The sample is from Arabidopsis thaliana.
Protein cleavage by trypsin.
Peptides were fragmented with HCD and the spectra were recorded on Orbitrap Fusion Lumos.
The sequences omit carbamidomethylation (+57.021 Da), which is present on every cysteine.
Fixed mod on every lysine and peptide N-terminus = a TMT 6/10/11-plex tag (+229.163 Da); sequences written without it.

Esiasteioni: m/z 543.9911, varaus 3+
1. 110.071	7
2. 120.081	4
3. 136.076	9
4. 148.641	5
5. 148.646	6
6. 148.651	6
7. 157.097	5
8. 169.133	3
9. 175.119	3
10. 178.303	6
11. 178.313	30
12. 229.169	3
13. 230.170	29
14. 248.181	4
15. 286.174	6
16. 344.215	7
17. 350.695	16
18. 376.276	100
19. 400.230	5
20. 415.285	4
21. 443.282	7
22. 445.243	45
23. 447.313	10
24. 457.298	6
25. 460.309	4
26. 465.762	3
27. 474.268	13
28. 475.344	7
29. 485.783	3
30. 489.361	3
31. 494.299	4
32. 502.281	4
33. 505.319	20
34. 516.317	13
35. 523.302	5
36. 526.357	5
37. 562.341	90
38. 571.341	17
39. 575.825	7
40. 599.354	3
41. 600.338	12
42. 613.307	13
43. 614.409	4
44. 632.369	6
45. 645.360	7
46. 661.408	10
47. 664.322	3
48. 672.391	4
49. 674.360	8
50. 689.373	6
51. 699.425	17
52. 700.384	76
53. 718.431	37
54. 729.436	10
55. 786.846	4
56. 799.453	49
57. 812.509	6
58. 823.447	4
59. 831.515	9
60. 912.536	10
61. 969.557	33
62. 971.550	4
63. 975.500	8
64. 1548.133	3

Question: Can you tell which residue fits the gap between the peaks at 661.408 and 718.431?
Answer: Observed 57.023, residue mass 57.021, matched to glycine (G).

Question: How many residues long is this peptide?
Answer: The peptide has 11 residues.

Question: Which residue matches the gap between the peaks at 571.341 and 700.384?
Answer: The spacing comes out at 129.043. That corresponds to glutamate (E), residue mass 129.043.

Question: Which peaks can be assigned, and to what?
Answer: 376.276 -> y1 +K, 505.319 -> y2 +E, 562.341 -> y3 +G, 661.408 -> y4 +V, 718.431 -> y5 +G, 831.515 -> y6 +L, 344.215 -> b1 +N, 443.282 -> b2 +V, 571.341 -> b3 +Q, 700.384 -> b4 +E, 799.453 -> b5 +V, 912.536 -> b6 +L, 969.557 -> b7 +G, 415.285 -> a2, 672.391 -> a4, 157.097 -> int. GV, 230.170 -> intact tag

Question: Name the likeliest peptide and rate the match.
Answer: NVQEVLGVGEK (firm)

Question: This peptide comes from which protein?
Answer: 25.3 kDa vesicle transport protein SEC22-1 (SEC221, Q94AU2), residues 153 to 163; the same sequence is also encoded elsewhere (other genes: 1).

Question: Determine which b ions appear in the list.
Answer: b1, b2, b3, b4, b5, b6 and b7.

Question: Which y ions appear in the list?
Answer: y1, y2, y3, y4, y5 and y6.

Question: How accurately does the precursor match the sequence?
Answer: Against the calculated m/z of 543.9907, the error is +0.7 ppm.